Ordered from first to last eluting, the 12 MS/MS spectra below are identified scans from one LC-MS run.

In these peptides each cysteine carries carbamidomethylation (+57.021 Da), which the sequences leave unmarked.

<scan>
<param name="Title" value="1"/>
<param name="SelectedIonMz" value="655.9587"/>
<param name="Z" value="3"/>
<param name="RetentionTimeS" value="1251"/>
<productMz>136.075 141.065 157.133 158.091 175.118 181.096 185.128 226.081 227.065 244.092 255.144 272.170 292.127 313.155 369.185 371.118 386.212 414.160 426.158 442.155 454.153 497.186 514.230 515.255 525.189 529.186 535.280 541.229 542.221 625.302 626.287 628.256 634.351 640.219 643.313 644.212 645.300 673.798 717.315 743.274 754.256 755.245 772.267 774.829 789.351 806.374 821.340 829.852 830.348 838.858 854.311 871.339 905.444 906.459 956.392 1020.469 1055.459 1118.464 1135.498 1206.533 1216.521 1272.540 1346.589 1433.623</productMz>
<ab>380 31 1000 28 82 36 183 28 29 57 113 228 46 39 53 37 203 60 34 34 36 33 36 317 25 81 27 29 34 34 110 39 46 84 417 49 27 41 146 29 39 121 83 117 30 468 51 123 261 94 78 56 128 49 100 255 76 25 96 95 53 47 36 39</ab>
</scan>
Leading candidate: AWKEQDDDSLTGMNEAR - strong, 85%; else anything else - very weak, 15%
Fragment annotation: y1 = 175.118, b3 = 386.212, b4 = 515.255, b5 = 643.313, b12 = 1346.589, b12(2+) = 673.798, y1-NH3 = 158.091, y13-H2O = 1433.623, y13-H2O(2+) = 717.315, b3-NH3 = 369.185, b5-H2O = 625.302, b5-NH3 = 626.287, b5-H2O(2+) = 313.155, b11-NH3 = 1272.540

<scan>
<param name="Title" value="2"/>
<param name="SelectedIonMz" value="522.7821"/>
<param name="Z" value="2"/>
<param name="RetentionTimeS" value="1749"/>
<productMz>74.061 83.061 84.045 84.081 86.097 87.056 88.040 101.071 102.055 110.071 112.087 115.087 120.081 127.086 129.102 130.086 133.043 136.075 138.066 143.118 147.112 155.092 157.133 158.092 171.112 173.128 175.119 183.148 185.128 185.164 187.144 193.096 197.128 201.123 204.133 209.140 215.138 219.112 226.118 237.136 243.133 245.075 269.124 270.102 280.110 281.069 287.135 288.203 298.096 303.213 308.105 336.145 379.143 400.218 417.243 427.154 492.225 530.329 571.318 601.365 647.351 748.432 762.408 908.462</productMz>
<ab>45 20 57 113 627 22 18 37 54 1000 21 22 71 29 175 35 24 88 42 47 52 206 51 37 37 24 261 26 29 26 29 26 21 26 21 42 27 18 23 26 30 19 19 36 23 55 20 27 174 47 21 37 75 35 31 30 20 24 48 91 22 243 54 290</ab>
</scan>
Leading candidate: IADEIIQDK - strong, 90%
Fragment annotation: y1 = 147.112, b2 = 185.128, y1-H2O = 129.102, y1-NH3 = 130.086, a2 = 157.133, imm E-H2O = 84.045, imm K-NH3 = 84.081, imm L/I = 86.097, imm D = 88.040, imm Q = 101.071, imm E = 102.055

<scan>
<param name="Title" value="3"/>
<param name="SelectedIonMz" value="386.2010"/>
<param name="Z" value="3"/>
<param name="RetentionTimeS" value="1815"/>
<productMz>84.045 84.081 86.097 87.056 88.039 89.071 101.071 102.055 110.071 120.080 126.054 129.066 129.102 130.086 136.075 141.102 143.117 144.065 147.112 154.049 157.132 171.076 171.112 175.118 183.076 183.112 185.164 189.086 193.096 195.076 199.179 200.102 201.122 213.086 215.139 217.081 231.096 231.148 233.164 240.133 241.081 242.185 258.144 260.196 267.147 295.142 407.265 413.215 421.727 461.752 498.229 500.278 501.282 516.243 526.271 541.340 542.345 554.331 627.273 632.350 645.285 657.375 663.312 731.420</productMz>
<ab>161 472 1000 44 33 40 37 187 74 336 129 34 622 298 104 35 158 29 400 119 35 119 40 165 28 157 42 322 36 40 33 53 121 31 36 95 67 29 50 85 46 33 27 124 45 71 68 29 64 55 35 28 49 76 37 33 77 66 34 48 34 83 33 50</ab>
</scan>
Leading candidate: SEEEKFFIK - very strong, 99%
Fragment annotation: y1 = 147.112, y2 = 260.196, y3 = 407.265, y4 = 554.331, b2 = 217.081, y1-H2O = 129.102, y1-NH3 = 130.086, y2-H2O = 242.185, y7-H2O(2+) = 461.752, y8-H2O(2+) = 526.271, a2 = 189.086, imm E-H2O = 84.045, imm K-NH3 = 84.081, imm L/I = 86.097, imm E = 102.055, imm F = 120.080

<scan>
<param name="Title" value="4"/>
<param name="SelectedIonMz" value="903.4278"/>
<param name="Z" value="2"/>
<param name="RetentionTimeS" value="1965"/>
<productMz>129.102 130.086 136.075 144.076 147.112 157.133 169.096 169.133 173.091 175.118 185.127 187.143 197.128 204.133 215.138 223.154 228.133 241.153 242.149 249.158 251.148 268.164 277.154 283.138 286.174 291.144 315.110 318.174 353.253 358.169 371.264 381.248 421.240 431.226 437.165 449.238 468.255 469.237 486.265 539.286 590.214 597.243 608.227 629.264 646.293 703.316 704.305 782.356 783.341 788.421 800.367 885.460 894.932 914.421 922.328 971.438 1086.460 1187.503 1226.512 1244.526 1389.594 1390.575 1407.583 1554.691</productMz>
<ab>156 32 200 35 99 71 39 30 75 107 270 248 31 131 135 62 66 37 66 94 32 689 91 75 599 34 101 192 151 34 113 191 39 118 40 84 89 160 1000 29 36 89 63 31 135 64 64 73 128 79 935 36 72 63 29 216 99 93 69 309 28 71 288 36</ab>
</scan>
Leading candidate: IATIYGTDGNPGCPANGK - very strong, 99%
Fragment annotation: y1 = 147.112, y2 = 204.133, y3 = 318.174, y5 = 486.265, y6 = 646.293, y7 = 703.316, y8 = 800.367, y10 = 971.438, y11 = 1086.460, y12 = 1187.503, y13 = 1244.526, y14 = 1407.583, y14(2+) = 704.305, b2 = 185.127, b3 = 286.174, y1-H2O = 129.102, y1-NH3 = 130.086, y5-NH3 = 469.237, y6-NH3 = 629.264, y8-NH3 = 783.341, y13-H2O = 1226.512, y14-NH3 = 1390.575, b3-H2O = 268.164, b4-H2O = 381.248, a2 = 157.133, internal-PA = 169.096, internal-AT = 173.091, internal-TI-CO = 187.143, internal-TI-H2O = 197.128, internal-TI = 215.138, internal-IY-CO = 249.158, internal-IY = 277.154, internal-PAN = 283.138, internal-PGC = 315.110, internal-YGTD = 437.165, internal-ATIY = 449.238, internal-PGCPAN = 597.243, imm Y = 136.075

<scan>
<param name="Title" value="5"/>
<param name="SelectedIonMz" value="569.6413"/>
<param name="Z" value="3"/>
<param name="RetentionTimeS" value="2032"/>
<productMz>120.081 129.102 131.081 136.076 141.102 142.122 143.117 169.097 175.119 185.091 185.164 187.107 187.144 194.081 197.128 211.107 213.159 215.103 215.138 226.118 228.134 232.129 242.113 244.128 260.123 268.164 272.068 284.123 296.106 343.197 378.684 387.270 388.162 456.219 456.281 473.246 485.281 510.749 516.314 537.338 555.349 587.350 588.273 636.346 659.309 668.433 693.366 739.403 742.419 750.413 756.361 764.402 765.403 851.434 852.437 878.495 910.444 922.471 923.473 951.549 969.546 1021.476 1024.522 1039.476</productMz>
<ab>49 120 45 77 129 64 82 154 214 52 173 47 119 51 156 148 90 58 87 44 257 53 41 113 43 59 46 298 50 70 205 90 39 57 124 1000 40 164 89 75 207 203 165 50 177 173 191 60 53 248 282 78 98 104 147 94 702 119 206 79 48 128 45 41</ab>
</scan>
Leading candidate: LVDKVIPADPADPNSR - very strong, 99%
Fragment annotation: y1 = 175.119, y4 = 473.246, y5 = 588.273, y6 = 659.309, y7 = 756.361, y7(2+) = 378.684, y10 = 1039.476, b2 = 213.159, b4 = 456.281, b5 = 555.349, b6 = 668.433, b9 = 951.549, y4-NH3 = 456.219, y10-H2O = 1021.476, b5-H2O = 537.338, a2 = 185.164, internal-PAD = 284.123, internal-VDK = 343.197
Apparently also in the isolation window: VQCYAEVLR [z=2] - b2 = 228.134, y3 = 387.270, b3 = 388.162, y4 = 516.314, y5 = 587.350, y6 = 750.413, y7 = 910.444

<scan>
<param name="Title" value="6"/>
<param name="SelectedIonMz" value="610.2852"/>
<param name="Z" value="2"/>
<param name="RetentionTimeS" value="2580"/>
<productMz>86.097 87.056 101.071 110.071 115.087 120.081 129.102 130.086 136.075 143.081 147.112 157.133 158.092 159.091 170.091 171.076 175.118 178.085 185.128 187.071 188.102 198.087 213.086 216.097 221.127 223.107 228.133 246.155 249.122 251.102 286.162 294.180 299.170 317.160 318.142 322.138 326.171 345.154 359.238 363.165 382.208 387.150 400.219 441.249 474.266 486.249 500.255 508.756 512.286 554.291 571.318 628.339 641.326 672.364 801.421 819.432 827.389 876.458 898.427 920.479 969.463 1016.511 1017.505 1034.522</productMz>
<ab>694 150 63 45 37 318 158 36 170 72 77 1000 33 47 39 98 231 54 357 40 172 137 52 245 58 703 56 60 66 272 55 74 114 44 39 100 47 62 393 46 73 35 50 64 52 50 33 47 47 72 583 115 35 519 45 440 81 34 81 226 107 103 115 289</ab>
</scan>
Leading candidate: SYAAGEEAFFK - very strong, 99%
Fragment annotation: y1 = 147.112, y2 = 294.180, y3 = 441.249, y4 = 512.286, y5 = 641.326, y7 = 827.389, y8 = 898.427, y9 = 969.463, b2 = 251.102, b3 = 322.138, y1-H2O = 129.102, y1-NH3 = 130.086, a2 = 223.107, internal-YAAG = 363.165, internal-AGEE = 387.150, imm F = 120.081, imm Y = 136.075

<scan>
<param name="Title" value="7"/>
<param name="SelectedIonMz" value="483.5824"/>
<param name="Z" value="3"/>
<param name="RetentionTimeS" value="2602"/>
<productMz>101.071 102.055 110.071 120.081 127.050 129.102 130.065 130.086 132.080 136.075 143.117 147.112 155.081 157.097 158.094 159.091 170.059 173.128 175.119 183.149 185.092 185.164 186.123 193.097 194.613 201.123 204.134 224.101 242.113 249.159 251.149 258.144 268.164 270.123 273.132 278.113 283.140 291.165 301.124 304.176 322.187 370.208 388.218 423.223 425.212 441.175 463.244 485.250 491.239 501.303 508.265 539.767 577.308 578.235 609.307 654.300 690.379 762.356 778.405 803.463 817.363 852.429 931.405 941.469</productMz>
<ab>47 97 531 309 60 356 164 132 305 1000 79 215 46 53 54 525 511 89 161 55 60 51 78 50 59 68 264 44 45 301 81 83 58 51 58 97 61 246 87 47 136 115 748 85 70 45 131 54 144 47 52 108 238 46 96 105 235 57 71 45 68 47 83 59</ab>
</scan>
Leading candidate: WALHYYNIPSGK - very strong, 99%
Fragment annotation: y1 = 147.112, y2 = 204.134, y3 = 291.165, y4 = 388.218, y4(2+) = 194.613, y5 = 501.303, y7 = 778.405, y8 = 941.469, y9(2+) = 539.767, b4 = 508.265, y1-H2O = 129.102, y1-NH3 = 130.086, y2-H2O = 186.123, y4-H2O = 370.208, b7-NH3 = 931.405, internal-PS-CO = 157.097, internal-PS = 185.092, internal-PSG-H2O = 224.101, internal-PSG = 242.113, internal-LH = 251.149, internal-YN = 278.113, internal-ALH = 322.187, internal-YYN = 441.175, internal-ALHY = 485.250, internal-HYYN = 578.235, imm H = 110.071, imm Y = 136.075, imm W = 159.091

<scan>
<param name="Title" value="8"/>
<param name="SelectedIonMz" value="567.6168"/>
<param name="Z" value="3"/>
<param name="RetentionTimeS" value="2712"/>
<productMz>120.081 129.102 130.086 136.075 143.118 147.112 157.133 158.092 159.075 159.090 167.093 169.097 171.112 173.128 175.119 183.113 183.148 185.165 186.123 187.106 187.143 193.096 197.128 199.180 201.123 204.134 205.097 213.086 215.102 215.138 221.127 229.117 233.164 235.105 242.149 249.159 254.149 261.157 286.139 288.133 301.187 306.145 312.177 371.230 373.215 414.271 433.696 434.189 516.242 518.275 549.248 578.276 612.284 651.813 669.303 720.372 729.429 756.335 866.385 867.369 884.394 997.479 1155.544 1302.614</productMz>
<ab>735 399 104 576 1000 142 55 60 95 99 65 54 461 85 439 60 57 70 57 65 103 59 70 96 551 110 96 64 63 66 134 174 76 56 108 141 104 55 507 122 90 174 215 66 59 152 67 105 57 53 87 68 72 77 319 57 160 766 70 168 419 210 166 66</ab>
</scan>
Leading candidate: AVDIFGTLQSGGNEHR - very strong, 99%
Fragment annotation: y1 = 175.119, y2 = 312.177, y5 = 612.284, y6 = 669.303, y7 = 756.335, y8 = 884.394, y9 = 997.479, y11 = 1155.544, y11(2+) = 578.276, y12 = 1302.614, y12(2+) = 651.813, b2 = 171.112, b3 = 286.139, y1-NH3 = 158.092, y8-H2O = 866.385, y8-NH3 = 867.369, y8-H2O(2+) = 433.696, y8-NH3(2+) = 434.189, a2 = 143.118, internal-GT = 159.075, internal-VD-CO = 187.106, internal-TL-CO = 187.143, internal-TL-H2O = 197.128, internal-DI-CO = 201.123, internal-FG = 205.097, internal-VD = 215.102, internal-TL = 215.138, internal-DI = 229.117, internal-IF-CO = 233.164, internal-LQ = 242.149, internal-IF = 261.157, internal-FGT-H2O = 288.133, internal-FGT = 306.145, imm F = 120.081

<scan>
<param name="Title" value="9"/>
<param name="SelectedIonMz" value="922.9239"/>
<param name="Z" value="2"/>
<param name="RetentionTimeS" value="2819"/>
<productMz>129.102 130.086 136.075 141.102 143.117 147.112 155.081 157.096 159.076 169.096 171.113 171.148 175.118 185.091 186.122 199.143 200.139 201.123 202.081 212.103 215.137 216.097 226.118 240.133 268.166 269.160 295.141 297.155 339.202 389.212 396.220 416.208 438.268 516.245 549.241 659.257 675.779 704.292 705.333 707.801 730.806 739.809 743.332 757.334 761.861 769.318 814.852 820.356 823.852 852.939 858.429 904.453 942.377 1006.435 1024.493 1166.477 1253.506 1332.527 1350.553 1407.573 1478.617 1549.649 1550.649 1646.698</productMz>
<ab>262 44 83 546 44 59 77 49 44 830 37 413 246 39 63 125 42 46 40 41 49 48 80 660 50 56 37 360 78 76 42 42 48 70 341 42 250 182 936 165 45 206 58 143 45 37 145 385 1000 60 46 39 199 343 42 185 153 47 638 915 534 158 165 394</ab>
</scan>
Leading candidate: VVPAAGPSCWDGVCRVD - very strong, 99%
Fragment annotation: y3 = 389.212, y4 = 549.241, y6 = 705.333, y7 = 820.356, y8 = 1006.435, y9 = 1166.477, y10 = 1253.506, y11 = 1350.553, y11(2+) = 675.779, y12 = 1407.573, y12(2+) = 704.292, y13 = 1478.617, y13(2+) = 739.809, y14 = 1549.649, y15 = 1646.698, y15(2+) = 823.852, b2 = 199.143, b5 = 438.268, y11-H2O = 1332.527, y13-H2O(2+) = 730.806, y15-H2O(2+) = 814.852, a2 = 171.148, internal-GV-CO = 129.102, internal-PA-CO = 141.102, internal-GP = 155.081, internal-GV = 157.096, internal-PA = 169.096, internal-PS = 185.091, internal-AGP = 226.118, internal-PAA = 240.133, internal-VPA = 268.166, internal-PAAG = 297.155, internal-VPAA = 339.202, internal-VCR = 416.208, y14 isotope = 1550.649

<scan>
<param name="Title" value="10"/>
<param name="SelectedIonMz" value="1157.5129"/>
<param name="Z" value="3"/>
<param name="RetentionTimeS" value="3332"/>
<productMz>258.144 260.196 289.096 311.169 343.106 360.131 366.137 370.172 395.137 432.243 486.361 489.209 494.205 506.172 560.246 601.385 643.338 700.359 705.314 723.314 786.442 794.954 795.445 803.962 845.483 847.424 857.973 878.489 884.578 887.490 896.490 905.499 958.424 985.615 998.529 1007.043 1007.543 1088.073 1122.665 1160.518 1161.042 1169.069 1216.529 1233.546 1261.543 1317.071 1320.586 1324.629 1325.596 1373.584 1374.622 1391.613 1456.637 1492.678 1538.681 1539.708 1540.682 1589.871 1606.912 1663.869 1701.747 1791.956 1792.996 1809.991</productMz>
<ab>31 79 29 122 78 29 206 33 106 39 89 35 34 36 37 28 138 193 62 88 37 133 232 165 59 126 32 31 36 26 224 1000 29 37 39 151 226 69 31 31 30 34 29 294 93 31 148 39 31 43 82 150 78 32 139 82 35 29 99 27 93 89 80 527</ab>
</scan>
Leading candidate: VTQCAYVQSDLTDCKYFASPCEFGPNGVEK - strong, 90%
Fragment annotation: y4 = 432.243, y6 = 643.338, y7 = 700.359, y8 = 847.424, y11 = 1233.546, y12 = 1320.586, y13 = 1391.613, y14 = 1538.681, y15 = 1701.747, y24(2+) = 1374.622, b4 = 489.209, b5 = 560.246, b6 = 723.314, y2-H2O = 258.144, y11-NH3 = 1216.529, b3-H2O = 311.169, internal-QCA = 360.131, internal-CAY = 395.137, internal-CAYV = 494.205

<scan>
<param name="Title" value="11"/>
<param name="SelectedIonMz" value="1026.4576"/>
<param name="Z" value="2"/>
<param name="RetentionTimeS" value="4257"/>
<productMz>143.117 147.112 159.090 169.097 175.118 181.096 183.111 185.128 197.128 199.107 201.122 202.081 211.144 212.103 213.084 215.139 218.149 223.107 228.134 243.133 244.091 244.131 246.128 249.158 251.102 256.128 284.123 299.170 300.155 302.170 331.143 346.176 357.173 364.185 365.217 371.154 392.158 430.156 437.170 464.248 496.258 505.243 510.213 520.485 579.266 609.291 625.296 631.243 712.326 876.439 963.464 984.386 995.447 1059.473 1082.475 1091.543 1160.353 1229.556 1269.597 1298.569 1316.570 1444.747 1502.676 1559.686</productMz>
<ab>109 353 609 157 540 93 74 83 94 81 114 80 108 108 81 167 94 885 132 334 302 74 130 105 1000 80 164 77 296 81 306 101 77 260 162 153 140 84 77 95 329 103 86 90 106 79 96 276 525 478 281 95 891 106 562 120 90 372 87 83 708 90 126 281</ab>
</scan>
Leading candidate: SYIEGWSFSPADSEMFAK - very strong, 99%
Fragment annotation: y1 = 147.112, y2 = 218.149, y3 = 365.217, y4 = 496.258, y5 = 625.296, y6 = 712.326, y9 = 995.447, y10 = 1082.475, y11 = 1229.556, y12 = 1316.570, y13 = 1502.676, y14 = 1559.686, b2 = 251.102, b3 = 364.185, y2-NH3 = 201.122, y12-H2O = 1298.569, b3-H2O = 346.176, a2 = 223.107, internal-PA = 169.097, internal-IE-CO = 215.139, internal-IE = 243.133, internal-SPA = 256.128, internal-PAD = 284.123, internal-IEG = 300.155, internal-SPAD = 371.154, imm W = 159.090

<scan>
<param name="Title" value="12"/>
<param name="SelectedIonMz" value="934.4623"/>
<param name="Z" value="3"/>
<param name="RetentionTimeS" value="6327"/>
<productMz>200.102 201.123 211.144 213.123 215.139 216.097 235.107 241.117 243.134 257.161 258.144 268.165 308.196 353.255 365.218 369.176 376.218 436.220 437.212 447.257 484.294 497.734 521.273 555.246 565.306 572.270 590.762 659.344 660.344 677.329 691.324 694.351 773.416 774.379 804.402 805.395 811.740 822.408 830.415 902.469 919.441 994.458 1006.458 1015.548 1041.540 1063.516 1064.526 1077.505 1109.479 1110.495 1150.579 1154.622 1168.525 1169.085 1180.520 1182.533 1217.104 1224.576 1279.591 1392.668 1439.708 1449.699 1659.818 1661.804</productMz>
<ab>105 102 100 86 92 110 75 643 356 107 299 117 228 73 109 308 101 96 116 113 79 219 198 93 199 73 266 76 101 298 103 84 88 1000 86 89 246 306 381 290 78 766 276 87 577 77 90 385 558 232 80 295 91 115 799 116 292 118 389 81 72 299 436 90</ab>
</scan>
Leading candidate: LELAQFAELEAFSQFASDLDEATQK - strong, 90%
Fragment annotation: y3 = 376.218, y4 = 447.257, y6 = 691.324, y7 = 804.402, y8 = 919.441, y9 = 1006.458, y10 = 1077.505, y11 = 1224.576, b2 = 243.134, b7 = 773.416, b8 = 902.469, b9 = 1015.548, b13 = 1449.699, y2-H2O = 257.161, y2-NH3 = 258.144, a2 = 215.139

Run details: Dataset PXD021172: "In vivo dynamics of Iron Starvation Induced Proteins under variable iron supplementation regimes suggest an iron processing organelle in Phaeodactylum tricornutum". Sample origin: Phaeodactylum tricornutum. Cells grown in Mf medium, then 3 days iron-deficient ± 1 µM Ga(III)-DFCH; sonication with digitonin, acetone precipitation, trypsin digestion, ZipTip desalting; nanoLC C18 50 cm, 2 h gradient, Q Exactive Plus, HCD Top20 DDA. Recorded for this sample: material: cells. Proteolysis: trypsin. Tandem mass spectra were obtained on Q Exactive Plus.